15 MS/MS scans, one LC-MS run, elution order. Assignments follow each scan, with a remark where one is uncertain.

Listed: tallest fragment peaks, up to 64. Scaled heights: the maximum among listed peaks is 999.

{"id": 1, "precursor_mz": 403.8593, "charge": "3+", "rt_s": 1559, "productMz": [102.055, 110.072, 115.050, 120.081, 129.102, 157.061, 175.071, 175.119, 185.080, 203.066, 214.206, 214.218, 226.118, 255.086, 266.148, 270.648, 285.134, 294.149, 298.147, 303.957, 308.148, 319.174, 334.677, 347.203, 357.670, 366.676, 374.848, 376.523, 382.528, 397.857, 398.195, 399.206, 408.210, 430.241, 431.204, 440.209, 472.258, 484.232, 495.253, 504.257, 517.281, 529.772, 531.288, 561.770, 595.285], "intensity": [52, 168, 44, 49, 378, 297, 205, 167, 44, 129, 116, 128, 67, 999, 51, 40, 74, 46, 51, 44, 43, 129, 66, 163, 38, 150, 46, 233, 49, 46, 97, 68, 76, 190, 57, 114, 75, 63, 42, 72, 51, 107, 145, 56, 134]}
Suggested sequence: SDKFHTM[Oxidation]ATR [confident, 99%]
Theoretical neutral mass: 1208.5608 Da
Labelled peaks:
* 175.071 = a2+
* 430.241 = y4-CH4SO+
* 110.072 = imm(H)
* 175.119 = y1+
* 347.203 = y3+
* 366.676 = y6++
* 531.288 = y5-CH4SO+
* 595.285 = y5+
* 203.066 = b2+
* 440.209 = y7++
* 529.772 = y9-CH4SO++
* 408.210 = y7-CH4SO++
* 472.258 = y8-CH4SO++
* 504.257 = y8++
* 334.677 = y6-CH4SO++
* 431.204 = y7-H2O++
* 561.770 = y9++
* 298.147 = y5++
* 266.148 = y5-CH4SO++
* 382.528 = precursor-CH4SO+++
* 120.081 = imm(F)
* 374.848 = y9+++
* 397.857 = precursor-H2O+++
* 308.148 = b5++
* 495.253 = y8-H2O++
* 357.670 = y6-H2O++

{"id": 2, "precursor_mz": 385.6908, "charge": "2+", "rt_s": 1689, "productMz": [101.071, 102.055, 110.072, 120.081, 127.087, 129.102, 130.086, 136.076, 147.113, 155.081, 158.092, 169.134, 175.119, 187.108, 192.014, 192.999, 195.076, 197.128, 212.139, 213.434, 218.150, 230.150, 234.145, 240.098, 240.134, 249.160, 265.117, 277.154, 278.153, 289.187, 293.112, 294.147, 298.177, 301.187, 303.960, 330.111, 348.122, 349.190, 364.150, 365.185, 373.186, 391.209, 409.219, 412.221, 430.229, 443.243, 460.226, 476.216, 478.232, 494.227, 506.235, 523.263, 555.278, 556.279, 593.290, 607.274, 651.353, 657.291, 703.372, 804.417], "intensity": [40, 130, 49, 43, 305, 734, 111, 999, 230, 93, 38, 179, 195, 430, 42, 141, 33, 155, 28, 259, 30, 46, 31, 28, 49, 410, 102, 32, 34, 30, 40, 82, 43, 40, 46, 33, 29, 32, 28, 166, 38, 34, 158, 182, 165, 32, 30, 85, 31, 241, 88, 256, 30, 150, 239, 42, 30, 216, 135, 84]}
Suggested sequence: no confident match

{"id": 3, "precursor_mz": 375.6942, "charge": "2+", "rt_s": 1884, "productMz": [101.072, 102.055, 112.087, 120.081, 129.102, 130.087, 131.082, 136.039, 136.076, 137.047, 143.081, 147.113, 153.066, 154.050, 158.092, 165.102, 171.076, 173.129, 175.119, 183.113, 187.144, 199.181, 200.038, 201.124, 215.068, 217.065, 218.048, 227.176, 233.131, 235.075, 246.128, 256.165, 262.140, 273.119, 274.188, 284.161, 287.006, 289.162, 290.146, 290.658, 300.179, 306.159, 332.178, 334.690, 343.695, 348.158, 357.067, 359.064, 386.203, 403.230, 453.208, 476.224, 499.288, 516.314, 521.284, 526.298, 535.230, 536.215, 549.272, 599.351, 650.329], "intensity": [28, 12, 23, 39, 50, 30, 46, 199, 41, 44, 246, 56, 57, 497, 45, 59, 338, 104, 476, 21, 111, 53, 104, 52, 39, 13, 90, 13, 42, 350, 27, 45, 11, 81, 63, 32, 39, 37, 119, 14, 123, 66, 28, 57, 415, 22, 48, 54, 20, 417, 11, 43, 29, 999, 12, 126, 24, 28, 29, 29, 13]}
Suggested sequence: unassigned

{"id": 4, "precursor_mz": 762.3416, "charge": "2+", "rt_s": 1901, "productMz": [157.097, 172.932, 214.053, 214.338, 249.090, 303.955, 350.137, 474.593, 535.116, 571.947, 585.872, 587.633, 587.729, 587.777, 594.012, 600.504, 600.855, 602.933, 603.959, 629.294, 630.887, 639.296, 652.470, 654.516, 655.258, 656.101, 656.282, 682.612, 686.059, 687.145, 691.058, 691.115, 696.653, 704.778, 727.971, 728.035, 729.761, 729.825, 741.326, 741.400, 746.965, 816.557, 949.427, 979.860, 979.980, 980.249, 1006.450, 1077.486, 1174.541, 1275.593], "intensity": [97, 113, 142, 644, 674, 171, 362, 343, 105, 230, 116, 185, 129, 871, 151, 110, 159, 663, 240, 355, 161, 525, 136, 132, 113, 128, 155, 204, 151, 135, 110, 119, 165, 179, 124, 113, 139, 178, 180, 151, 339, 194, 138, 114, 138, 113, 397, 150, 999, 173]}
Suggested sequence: TM[Oxidation]TPAGGSGGGLSDSGR [probable, 90%]
Theoretical neutral mass: 1522.6682 Da
Labelled peaks:
* 1174.541 = y14+
* 587.777 = y14++
* 249.090 = b2+
* 1006.450 = y12+
* 350.137 = b3+
* 629.294 = y15-H2O++
* 1275.593 = y15+
* 1077.486 = y13+
* 949.427 = y11+

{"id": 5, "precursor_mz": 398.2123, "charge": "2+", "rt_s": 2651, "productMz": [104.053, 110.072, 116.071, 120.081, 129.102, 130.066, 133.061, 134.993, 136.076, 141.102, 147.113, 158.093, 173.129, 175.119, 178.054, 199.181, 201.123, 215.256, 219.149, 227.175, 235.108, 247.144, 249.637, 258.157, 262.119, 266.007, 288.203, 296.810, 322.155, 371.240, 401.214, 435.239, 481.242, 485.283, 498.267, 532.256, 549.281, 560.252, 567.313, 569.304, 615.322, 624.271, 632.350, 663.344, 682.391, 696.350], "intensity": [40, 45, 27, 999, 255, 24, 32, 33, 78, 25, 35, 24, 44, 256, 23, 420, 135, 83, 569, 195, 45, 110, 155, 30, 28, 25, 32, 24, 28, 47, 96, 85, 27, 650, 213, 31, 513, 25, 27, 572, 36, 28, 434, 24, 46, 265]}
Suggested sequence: no peptide assigned

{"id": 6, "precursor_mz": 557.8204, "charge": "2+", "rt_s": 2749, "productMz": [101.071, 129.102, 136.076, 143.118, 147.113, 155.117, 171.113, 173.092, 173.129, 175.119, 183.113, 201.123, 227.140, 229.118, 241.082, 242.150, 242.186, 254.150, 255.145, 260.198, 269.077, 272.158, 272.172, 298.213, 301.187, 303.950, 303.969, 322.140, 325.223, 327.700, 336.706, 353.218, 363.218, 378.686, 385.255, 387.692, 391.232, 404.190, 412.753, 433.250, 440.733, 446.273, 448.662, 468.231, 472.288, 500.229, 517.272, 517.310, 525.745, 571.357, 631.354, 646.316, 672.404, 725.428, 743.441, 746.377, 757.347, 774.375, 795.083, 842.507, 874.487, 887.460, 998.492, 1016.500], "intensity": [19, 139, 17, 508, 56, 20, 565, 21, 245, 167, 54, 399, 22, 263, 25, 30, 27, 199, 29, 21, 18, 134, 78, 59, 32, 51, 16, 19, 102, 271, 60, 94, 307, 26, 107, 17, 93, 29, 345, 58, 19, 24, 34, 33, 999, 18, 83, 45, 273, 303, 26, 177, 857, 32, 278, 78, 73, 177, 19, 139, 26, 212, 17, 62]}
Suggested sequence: not identified
Some peaks fit a peptide that may have been co-isolated: VELQELNDR/2 at m/z 558.29, with y1+ 175.119, b2+ 229.118, y3+ 404.190, y4+ 517.272, y5+ 646.316, y6+ 774.375, y7+ 887.460, y8+ 1016.500

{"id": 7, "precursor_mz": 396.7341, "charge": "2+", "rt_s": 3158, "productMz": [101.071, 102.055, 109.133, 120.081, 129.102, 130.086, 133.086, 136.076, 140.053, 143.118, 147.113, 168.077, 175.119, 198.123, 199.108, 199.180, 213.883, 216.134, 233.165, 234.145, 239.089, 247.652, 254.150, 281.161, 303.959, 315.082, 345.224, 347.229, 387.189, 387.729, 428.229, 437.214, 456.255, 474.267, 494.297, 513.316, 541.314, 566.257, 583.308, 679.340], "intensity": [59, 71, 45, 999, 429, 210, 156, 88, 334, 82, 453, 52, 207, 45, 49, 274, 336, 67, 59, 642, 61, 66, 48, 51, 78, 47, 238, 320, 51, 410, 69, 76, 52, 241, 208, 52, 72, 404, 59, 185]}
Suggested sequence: unidentified

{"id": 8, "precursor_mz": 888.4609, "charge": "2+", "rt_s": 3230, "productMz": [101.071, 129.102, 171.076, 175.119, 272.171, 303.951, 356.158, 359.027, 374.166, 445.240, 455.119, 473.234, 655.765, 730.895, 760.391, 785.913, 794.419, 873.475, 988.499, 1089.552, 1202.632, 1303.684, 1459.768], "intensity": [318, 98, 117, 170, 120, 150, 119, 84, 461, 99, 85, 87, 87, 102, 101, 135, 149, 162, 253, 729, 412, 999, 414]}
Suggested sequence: not identified

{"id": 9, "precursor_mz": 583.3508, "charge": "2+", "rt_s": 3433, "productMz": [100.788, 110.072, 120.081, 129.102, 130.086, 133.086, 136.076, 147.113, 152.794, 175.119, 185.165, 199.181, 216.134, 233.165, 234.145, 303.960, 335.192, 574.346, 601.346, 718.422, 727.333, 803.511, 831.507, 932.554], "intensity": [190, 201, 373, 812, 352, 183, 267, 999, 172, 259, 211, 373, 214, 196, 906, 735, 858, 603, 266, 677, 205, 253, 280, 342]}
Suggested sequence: RLIFSTITSK [probable, 90%]
Theoretical neutral mass: 1164.6867 Da
Labelled peaks:
* 147.113 = y1+
* 234.145 = y2+
* 335.192 = y3+
* 129.102 = y1-H2O+
* 718.422 = b6+
* 574.346 = precursor-H2O++
* 120.081 = imm(F)
* 130.086 = y1-NH3+
* 932.554 = b8+
* 831.507 = b7+
* 803.511 = a7+
* 216.134 = y2-H2O+

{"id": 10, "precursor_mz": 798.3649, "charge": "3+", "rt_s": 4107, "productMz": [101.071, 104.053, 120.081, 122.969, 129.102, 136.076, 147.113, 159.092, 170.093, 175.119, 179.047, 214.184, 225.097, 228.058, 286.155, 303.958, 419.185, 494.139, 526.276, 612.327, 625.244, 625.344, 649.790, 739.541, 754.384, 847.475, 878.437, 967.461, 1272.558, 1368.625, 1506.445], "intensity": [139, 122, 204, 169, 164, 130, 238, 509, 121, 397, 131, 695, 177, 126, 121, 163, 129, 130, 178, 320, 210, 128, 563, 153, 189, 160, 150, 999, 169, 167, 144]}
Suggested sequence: unknown

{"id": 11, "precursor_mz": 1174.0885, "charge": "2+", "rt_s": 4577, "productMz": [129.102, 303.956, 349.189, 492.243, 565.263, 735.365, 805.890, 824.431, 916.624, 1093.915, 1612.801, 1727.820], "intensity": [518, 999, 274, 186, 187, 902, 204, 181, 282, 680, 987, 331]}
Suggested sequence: AVTGYKDPYTGEQISLFQAMK [probable, 90%]
Theoretical neutral mass: 2346.1566 Da
Labelled peaks:
* 1612.801 = y14+
* 735.365 = b7+
* 129.102 = y1-H2O+
* 1727.820 = y15+
* 349.189 = y3+
* 805.890 = b15++
* 492.243 = b5+
* 824.431 = y7+

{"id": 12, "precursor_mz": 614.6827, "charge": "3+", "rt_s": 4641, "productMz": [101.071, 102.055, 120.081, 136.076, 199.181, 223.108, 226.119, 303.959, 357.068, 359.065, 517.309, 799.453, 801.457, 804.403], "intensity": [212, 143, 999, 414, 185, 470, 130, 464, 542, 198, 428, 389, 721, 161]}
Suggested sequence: LLDKISELEGNLQTLR [possible, 60%]; alternatively anything else [possible, 40%]
Labelled peaks:
* 801.457 = y7+
* 517.309 = y4+
* 799.453 = b7+
* 101.071 = imm(Q)
* 199.181 = a2+
* 102.055 = imm(E)

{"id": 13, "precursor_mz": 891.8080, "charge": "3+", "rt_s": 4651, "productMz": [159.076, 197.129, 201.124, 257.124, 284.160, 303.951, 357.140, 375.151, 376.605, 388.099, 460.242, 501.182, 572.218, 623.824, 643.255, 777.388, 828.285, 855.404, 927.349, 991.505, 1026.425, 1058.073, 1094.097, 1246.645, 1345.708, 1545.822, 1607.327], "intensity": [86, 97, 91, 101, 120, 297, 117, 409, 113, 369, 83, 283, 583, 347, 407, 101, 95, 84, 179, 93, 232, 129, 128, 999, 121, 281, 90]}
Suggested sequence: ASTDIAGQAVTISLVPVEEQTKPYR [probable, 90%]
Theoretical neutral mass: 2672.4021 Da
Labelled peaks:
* 1246.645 = y10+
* 375.151 = b4+
* 623.824 = y10++
* 1545.822 = y13+
* 1058.073 = y19++
* 1345.708 = y11+
* 357.140 = b4-H2O+
* 257.124 = int. AGQ
* 197.129 = int. VP
* 201.124 = int. VT
* 159.076 = b2+

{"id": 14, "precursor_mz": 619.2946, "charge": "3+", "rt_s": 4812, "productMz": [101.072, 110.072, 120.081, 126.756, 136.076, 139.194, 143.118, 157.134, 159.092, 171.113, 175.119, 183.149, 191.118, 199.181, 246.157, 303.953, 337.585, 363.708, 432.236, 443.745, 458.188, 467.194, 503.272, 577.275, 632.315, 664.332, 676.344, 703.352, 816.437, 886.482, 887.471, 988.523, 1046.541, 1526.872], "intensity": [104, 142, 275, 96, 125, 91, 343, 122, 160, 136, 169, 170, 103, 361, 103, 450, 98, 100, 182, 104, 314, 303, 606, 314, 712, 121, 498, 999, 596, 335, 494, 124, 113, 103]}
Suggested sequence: none found

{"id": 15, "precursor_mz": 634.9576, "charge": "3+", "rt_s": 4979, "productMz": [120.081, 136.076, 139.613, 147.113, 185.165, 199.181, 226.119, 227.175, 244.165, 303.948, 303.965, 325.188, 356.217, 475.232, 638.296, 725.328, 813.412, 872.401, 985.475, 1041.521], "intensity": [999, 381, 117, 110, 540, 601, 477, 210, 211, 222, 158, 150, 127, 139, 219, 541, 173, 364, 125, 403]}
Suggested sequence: GDPQVYEELFSYAC[Carbamidomethyl]PK [probable, 90%]
Theoretical neutral mass: 1901.8506 Da
Labelled peaks:
* 120.081 = imm(F)
* 725.328 = y6+
* 226.119 = int. PQ
* 136.076 = imm(Y)
* 872.401 = y7+
* 638.296 = y5+
* 244.165 = y2+
* 325.188 = int. PQV
* 475.232 = y4+
* 985.475 = y8+
* 147.113 = y1+

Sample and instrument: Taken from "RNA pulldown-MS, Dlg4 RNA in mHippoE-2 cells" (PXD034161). The sample analysed here came from Mus musculus. Sample conditions: strain: mHippoE-2; material: hippocampal cell line lysate; extract: RNA pulldown, streptavidin-agarose, biotin elution. enzyme=trypsin. For these measurements the instrument was Q Exactive HF.